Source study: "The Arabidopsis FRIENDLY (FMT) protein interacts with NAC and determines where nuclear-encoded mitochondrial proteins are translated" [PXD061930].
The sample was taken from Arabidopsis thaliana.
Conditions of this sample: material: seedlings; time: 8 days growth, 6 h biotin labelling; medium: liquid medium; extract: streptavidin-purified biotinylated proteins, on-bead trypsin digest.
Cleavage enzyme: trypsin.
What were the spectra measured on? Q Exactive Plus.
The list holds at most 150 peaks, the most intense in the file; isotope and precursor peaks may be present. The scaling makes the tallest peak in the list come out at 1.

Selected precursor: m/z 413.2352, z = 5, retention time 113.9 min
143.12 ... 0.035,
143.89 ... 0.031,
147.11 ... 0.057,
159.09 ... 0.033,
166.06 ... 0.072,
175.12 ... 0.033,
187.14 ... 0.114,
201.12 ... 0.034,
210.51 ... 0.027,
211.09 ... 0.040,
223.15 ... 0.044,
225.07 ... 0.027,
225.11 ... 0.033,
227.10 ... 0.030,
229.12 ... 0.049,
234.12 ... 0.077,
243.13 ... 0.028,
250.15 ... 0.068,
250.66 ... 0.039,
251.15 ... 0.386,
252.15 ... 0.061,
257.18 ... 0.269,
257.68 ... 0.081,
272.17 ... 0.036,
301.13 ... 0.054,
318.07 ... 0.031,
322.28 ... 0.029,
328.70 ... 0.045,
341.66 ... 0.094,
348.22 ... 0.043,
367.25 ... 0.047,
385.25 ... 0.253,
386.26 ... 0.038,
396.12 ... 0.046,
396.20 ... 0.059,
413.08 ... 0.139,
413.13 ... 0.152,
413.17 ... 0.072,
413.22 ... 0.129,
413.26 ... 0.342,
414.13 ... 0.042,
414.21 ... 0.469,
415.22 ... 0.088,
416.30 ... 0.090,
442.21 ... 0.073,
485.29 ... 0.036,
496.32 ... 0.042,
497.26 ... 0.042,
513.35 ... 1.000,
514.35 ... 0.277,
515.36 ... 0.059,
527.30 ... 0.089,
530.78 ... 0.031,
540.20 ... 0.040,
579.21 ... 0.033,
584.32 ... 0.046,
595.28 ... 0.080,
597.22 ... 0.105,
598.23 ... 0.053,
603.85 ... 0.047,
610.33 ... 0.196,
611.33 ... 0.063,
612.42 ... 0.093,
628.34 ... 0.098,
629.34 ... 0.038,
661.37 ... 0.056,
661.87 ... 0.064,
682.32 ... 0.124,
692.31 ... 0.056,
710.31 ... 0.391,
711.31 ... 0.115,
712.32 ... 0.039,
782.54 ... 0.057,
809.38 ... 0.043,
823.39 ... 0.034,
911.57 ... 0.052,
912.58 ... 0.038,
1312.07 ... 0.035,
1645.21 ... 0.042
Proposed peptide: LHYLTIDGTHEGLVPLRK (confident)
PTMs: none | Molecular formula: C94H152N26O26 | Precursor error: +1.2 ppm | Bond coverage: 10 of 17 | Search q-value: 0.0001 | Precursor neutral mass: 2061.140 Da
Matched peaks: 513.35 = y4 | 414.21 = internal HYL | 251.15 = b2 | 514.35 = y4 isotope | 257.18 = y4^2+ | 610.33 = b5-H2O | 628.34 = b5 | 612.42 = y5 | 416.30 = y3 | 527.30 = b4 | 415.22 = internal HYL isotope | 257.68 = y4^2+ isotope | 661.87 = y12^2+ isotope | 611.33 = b5-H2O isotope | 252.15 = b2 isotope | 396.20 = b3-H2O | 515.36 = y4 2nd isotope | 147.11 = y1 | 661.37 = y12^2+ | 301.13 = internal HY | 911.57 = y8 | 229.12 = internal ID | 603.85 = y11^2+ | 367.25 = internal PLR | 223.15 = a2 | 496.32 = y4-NH3 | 912.58 = y8 isotope | 629.34 = b5 isotope | 201.12 = internal ID-CO